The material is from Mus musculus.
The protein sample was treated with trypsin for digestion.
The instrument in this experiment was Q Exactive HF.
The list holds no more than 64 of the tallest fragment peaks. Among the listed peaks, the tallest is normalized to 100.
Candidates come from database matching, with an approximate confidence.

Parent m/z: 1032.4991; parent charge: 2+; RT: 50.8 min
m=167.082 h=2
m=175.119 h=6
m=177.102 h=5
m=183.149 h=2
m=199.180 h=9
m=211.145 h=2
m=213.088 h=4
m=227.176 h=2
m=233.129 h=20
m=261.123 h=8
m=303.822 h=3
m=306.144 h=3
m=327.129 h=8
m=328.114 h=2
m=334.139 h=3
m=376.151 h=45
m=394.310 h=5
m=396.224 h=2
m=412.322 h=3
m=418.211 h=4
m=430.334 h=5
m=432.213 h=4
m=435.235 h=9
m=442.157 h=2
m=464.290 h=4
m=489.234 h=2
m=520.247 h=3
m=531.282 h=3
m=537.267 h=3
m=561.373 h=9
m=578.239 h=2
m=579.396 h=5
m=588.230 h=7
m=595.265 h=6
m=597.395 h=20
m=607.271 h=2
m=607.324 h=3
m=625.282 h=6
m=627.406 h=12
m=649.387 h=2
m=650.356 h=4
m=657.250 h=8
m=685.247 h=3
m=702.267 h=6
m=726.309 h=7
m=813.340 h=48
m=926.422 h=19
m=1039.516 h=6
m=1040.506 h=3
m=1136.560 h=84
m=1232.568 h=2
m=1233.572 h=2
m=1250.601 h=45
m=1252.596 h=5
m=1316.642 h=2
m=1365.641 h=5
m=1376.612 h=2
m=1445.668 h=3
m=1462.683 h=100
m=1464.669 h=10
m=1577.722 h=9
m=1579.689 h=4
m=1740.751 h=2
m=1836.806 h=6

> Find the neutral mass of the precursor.
2062.984 Da, which is the difference m/z − 1.00728 multiplied by 2.

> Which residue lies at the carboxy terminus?
R, arginine.

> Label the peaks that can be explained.
m/z 175.12: y1 +R
m/z 435.24: y3 +PY
m/z 595.27: y4 +C(+57.02)
m/z 726.31: y5 +M
m/z 813.34: y6 +S
m/z 926.42: y7 +I
m/z 1039.52: y8 +L
m/z 1136.56: y9 +P
m/z 1250.60: y10 +N
m/z 1365.64: y11 +D
m/z 1462.68: y12 +P
m/z 1577.72: y13 +D
m/z 227.18: b2 +II
m/z 418.21: y3-17
m/z 578.24: y4-17
m/z 1233.57: y10-17
m/z 1445.67: y12-17
m/z 199.18: a2
m/z 183.15: int. IP-28
m/z 211.15: int. IP
m/z 213.09: int. DP
m/z 233.13: int. PY-28
m/z 261.12: int. PY
m/z 327.13: int. PDN
m/z 328.11: int. DPD
m/z 376.15: int. PYD
m/z 442.16: int. DPDN
m/z 489.23: int. IPYD
m/z 537.27: int. PDNPL
m/z 588.23: int. PYDPD
m/z 650.36: int. PDNPLI

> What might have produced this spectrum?
IIPYDPDNPLISMC(+57.02)PYR
Estimated confidence: almost certain

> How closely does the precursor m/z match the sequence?
m/z (calc) = 1032.5001; error = -1.0 ppm.

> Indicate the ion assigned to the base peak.
m/z 1462.683 is labelled y12, which refers to the last 12 residues (PDNPLISMCPYR), charge 1+.